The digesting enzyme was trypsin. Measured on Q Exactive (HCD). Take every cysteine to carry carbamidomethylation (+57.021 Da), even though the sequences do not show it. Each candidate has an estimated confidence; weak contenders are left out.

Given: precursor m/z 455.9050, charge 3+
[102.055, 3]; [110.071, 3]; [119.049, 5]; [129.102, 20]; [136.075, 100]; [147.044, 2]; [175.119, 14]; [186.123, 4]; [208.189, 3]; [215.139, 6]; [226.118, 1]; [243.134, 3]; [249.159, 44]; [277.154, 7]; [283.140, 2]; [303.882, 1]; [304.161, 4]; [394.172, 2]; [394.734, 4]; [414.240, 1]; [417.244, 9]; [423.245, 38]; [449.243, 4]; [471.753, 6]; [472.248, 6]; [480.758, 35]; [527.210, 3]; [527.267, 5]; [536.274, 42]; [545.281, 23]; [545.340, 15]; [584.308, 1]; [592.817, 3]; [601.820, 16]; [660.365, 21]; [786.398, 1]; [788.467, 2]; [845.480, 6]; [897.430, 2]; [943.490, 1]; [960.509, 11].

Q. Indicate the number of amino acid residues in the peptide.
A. 11 residues.

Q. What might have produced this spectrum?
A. YLEN[Deamidated]GKDKLER
Estimated confidence: 99%
Runners-up: none

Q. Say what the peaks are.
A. 136.08 Y immonium | 249.16 a(2) | 536.27 y(9)-H2O 2+ | 423.25 y(7) 2+ | 480.76 y(8) 2+ | 545.28 y(9) 2+ | 660.37 y(5) | 601.82 y(10) 2+ | 545.34 y(4) | 175.12 y(1) | 960.51 y(8) | 417.24 y(3) | 277.15 b(2) | 215.14 internal-LE-CO | 471.75 y(8)-H2O 2+ | 472.25 y(8)-NH3 2+ | 845.48 y(7) | 394.73 y(6) 2+ | 304.16 y(2) | 186.12 internal-GK | 102.06 E immonium | 243.13 internal-LE | 592.82 y(10)-H2O 2+ | 788.47 y(6) | 414.24 y(7)-H2O 2+ | 943.49 y(8)-NH3

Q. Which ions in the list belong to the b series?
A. b2.